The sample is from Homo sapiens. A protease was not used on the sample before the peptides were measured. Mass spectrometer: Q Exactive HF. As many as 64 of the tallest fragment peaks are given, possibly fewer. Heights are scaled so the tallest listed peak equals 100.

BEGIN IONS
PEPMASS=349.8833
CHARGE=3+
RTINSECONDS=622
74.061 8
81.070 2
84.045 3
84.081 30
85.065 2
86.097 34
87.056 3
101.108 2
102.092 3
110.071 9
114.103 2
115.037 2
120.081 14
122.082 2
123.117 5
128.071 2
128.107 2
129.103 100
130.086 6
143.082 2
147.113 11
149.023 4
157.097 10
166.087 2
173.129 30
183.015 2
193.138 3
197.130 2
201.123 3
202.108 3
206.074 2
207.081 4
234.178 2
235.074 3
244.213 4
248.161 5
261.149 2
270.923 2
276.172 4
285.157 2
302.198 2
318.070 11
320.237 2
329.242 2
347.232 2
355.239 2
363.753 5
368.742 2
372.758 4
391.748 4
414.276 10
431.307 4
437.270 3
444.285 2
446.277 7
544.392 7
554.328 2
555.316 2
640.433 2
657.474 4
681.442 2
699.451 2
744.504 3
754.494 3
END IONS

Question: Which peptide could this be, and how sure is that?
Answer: GVM(+15.99)SLIRKK
Probability: 99%
Other contenders: -

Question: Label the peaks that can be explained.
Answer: 147.11: y1 | 74.06: y1^2 | 431.31: y3 | 544.39: y4 | 657.47: y5 | 329.24: y5^2 | 744.50: y6 | 372.76: y6^2 | 446.28: y7^2 | 157.10: b2 | 130.09: y1-17 | 414.28: y3-17 | 363.75: y6-18^2 | 437.27: y7-18^2 | 129.10: a2 | 173.13: int. SL-28 | 201.12: int. SL | 207.08: int. M(+15.99)S-28 | 235.07: int. M(+15.99)S | 84.08: K-17 immonium | 86.10: L/I immonium | 101.11: K immonium